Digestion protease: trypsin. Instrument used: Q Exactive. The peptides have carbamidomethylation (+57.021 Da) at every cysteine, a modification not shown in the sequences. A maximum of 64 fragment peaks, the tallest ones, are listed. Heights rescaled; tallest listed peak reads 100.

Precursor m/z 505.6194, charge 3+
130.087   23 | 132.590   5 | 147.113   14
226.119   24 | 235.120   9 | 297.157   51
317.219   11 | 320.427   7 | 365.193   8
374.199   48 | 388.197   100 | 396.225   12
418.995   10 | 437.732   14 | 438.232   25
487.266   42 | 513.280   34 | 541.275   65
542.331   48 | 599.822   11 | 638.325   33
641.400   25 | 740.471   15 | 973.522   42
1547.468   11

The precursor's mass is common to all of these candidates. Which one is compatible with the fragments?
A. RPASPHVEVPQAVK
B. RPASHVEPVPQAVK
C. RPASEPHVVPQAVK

(C)

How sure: confident
Fragment assignments:
- y1-NH3, 130.087
- y1, 147.113
- int. PQ, 226.119
- int. PH, 235.120
- int. PQA, 297.157
- y3, 317.219
- b7++, 388.197
- int. VPQA, 396.225
- b8++, 437.732
- b9++, 487.266
- a5, 513.280
- b5, 541.275
- y5, 542.331
- b11++, 599.822
- b6, 638.325
- y6, 641.400
- y7, 740.471
- b9, 973.522